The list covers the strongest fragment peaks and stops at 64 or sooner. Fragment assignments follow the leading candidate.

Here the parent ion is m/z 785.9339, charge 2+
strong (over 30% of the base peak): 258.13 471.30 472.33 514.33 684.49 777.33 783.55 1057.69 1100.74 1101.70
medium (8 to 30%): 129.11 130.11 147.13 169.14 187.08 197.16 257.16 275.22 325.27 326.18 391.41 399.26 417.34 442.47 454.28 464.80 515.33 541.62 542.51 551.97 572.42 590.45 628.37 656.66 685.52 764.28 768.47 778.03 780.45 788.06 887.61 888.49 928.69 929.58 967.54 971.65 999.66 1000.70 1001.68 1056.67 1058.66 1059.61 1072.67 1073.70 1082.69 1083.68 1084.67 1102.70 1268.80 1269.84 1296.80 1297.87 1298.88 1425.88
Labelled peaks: 514.33 = b4 | 471.30 = y4 | 1100.74 = b10 | 1101.70 = b10 M+1 | 777.33 = parent-H2O²⁺ | 684.49 = b6 | 472.33 = y4 M+1 | 1057.69 = y10 | 275.22 = y2 | 515.33 = b4 M+1 | 999.66 = b9 | 257.16 = y2-H2O | 399.26 = b3 | 1296.80 = b12 | 1083.68 = b10-NH3 | 572.42 = y5 | 1082.69 = b10-H2O | 928.69 = b8 | 887.61 = y8 | 129.11 = a1 or y1-H2O | 1072.67 = a10 | 147.13 = y1 | 1268.80 = a12 | 685.52 = b6 M+1 | 1000.70 = y9 | 888.49 = y8 M+1 | 464.80 = b8²⁺ | 971.65 = a9 | 929.58 = b8 M+1 | 391.41 = b7²⁺ | 1001.68 = y9 M+1 | 1084.67 = b10-NH3 M+1
Interpretation: RLEN(deam)GLPFATPVQK
Chance of being right: 98%
Modified residues: deamidation on N4
Molecular formula: C71H115N19O21
Bond coverage: 10 of 13
Organism: Toxoplasma gondii

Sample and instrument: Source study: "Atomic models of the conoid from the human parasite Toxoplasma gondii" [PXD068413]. Species: Toxoplasma gondii. The protein sample was treated with trypsin for digestion. What were the spectra measured on? Orbitrap Eclipse. MS2 resolution: low (0.5 m/z tolerance).